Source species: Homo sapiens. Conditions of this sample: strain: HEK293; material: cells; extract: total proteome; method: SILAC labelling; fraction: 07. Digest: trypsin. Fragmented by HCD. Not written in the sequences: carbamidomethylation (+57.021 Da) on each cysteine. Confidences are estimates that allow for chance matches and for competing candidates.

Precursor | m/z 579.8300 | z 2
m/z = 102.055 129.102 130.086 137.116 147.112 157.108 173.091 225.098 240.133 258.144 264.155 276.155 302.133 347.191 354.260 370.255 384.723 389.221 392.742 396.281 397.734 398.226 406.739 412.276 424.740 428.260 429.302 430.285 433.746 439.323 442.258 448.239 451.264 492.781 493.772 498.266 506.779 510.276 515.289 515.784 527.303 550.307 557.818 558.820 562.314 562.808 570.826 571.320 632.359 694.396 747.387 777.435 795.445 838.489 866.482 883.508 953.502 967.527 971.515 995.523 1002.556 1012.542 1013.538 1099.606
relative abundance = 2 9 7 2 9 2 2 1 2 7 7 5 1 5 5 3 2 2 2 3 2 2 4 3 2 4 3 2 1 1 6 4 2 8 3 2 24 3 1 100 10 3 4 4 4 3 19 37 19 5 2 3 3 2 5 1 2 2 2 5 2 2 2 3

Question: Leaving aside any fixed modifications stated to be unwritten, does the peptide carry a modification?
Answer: None.

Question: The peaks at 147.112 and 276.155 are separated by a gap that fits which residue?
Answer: Subtraction gives 129.043, which matches the residue mass of glutamate (E) (129.043).

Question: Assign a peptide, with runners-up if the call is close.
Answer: RVRDALTAEK, 0.99

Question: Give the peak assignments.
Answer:
147.112,y1
276.155,y2
347.191,y3
448.239,y4
632.359,y6
747.387,y7
1002.556,y9
412.276,b3
527.303,b4
406.739,b7²⁺
883.508,b8
442.258,b8²⁺
1012.542,b9
506.779,b9²⁺
129.102,y1-H2O
130.086,y1-NH3
258.144,y2-H2O
510.276,b4-NH3
694.396,b6-NH3
795.445,b7-NH3
397.734,b7-H2O²⁺
398.226,b7-NH3²⁺
866.482,b8-NH3
433.746,b8-NH3²⁺
995.523,b9-NH3
498.266,b9-NH3²⁺
570.826,parent-H2O²⁺
571.320,parent-NH3²⁺
173.091,internal TA
302.133,internal TAE
102.055,Imm-E
1013.538,b9 isotope

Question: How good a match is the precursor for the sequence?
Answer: A theoretical m/z of 579.8331 puts the error at -5.4 ppm.

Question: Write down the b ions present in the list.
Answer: b3, b4, b7, b8 and b9.

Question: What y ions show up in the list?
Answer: y1, y2, y3, y4, y6, y7 and y9.